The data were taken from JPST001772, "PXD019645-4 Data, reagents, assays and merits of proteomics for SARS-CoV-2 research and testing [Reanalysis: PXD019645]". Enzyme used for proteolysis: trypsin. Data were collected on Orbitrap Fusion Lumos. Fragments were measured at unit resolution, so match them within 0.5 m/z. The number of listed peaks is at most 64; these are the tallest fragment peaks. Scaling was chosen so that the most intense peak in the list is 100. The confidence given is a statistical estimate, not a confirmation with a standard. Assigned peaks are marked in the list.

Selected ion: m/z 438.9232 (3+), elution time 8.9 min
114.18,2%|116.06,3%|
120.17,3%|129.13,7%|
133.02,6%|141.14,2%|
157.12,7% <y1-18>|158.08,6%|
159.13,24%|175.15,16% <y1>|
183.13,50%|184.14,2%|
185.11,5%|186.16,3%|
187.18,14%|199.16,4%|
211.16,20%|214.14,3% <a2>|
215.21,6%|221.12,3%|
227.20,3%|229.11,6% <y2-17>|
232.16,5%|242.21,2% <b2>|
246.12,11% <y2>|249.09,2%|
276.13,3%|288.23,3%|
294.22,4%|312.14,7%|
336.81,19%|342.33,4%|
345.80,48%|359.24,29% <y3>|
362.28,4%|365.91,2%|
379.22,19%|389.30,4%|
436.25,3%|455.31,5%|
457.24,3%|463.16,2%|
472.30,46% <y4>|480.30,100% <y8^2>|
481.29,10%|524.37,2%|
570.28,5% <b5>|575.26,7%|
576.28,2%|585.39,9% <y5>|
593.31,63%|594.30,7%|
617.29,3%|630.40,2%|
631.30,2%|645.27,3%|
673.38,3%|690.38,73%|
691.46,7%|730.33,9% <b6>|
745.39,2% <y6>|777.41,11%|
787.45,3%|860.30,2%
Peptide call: IKNVDC(cam)ILLAR
Assignment confidence: 99%
Formula: C57H103N17O16S
Theoretical neutral mass: 1313.7489 Da
Error: -0.9 ppm
Explained intensity: 33%
Bonds covered: 8 of 10
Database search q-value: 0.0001